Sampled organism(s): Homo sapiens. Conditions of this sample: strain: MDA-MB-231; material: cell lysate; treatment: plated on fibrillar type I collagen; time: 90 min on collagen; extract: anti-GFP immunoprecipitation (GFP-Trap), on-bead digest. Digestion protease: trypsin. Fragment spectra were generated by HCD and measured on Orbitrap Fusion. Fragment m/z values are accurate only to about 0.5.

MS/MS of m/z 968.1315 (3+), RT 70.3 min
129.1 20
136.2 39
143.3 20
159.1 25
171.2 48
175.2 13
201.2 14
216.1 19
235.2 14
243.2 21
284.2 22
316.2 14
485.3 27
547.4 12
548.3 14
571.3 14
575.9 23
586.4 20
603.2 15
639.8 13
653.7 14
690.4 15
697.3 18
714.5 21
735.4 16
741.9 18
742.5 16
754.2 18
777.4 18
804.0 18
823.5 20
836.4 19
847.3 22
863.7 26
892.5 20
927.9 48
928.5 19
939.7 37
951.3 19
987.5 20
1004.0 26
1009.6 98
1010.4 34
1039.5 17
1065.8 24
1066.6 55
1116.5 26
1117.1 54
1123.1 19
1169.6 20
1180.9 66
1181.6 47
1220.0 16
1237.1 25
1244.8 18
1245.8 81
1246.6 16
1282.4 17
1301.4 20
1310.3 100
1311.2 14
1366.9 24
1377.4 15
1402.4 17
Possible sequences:
- VALEEETIYENEGFRPYAEDTLSAR (confident)
Precursor error: +2.0 ppm; Matched intensity: 47%; Cleavages seen: 15 of 24; Taxon: Homo sapiens; Precursor neutral mass: 2901.373 Da; Specificity: one end was not made by the enzyme; Order taken from the database: N11-E12, G13-F14, R15-P16, Y17-D20, T21-A24
Ions assigned: 136.2 -> Imm-Y, 171.2 -> b2, 175.2 -> y1, 284.2 -> b3, 316.2 -> y3-NH3, 547.4 -> y5, 639.8 -> y11 2+, 741.9 -> y13 2+, 804.0 -> b14-H2O 2+, 863.7 -> y15 2+, 927.9 -> y16 2+, 939.7 -> b16 2+, 1009.6 -> y17 2+, 1065.8 -> y18 2+, 1116.5 -> y19 2+, 1169.6 -> b20-H2O 2+, 1180.9 -> y20 2+, 1220.0 -> b21-H2O 2+, 1245.8 -> y21 2+, 1310.3 -> y22 2+, 1366.9 -> y23 2+, 1402.4 -> y24 2+